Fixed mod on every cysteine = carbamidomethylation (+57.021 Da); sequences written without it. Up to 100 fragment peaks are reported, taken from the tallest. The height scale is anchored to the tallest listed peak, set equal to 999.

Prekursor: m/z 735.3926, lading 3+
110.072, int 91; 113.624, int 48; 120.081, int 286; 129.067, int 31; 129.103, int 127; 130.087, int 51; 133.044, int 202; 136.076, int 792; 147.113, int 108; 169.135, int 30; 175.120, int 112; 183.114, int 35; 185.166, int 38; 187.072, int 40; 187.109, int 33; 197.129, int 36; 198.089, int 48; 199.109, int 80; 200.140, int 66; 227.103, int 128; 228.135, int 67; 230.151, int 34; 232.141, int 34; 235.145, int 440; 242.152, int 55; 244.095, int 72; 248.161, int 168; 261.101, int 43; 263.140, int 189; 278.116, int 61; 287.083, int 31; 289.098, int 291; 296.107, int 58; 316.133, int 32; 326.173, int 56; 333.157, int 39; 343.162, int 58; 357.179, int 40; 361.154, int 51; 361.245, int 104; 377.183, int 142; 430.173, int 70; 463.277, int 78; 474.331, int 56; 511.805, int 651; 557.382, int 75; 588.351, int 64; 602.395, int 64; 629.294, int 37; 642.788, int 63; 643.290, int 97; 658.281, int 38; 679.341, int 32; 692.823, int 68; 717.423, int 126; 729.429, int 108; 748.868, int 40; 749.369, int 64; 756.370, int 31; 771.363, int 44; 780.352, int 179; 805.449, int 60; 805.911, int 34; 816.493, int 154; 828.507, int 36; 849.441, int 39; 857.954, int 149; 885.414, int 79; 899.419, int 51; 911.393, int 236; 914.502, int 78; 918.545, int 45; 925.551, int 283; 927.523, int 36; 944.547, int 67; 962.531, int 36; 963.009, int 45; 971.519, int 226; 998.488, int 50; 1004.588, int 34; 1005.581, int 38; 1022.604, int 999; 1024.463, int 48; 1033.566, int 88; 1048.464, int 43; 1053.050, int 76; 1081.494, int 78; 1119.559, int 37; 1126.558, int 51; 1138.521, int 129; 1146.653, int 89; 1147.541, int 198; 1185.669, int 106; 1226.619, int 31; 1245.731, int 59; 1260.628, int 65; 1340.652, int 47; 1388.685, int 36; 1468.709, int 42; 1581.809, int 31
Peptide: VYNLGDREAELQVDQILTK - very strong
Elemental formula: C96H158N26O33
Calculated mass: 2203.1485 Da
Bond coverage: 13 of 18
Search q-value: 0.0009
Specificity: one end was not made by the enzyme
Interpreted peaks: 147.113 -> y1, 248.161 -> y2, 361.245 -> y3, 474.331 -> y4, 602.395 -> y5, 717.423 -> y6, 816.493 -> y7, 944.547 -> y8, 857.954 -> y15++, 914.502 -> y16++, 971.519 -> y17++, 1053.050 -> y18++, 263.140 -> b2, 377.183 -> b3, 1147.541 -> b10, 1260.628 -> b11, 1388.685 -> b12, 129.103 -> y1-H2O, 130.087 -> y1-NH3, 230.151 -> y2-H2O, 927.523 -> y8-NH3, 849.441 -> y15-NH3++, 963.009 -> y17-NH3++, 235.145 -> a2, 343.162 -> int QVD, 357.179 -> int DQI, 136.076 -> imm. Y

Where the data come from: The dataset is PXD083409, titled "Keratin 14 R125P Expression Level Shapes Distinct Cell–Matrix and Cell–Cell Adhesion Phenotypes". Organism: Homo sapiens. Conditions of this sample: material: integrin adhesion complexes from keratinocytes; time: 72 h culture; extract: DTBP-crosslinked integrin adhesion complex isolation, in-gel trypsin digestion. Digestion: trypsin. Acquisition instrument: Q Exactive HF.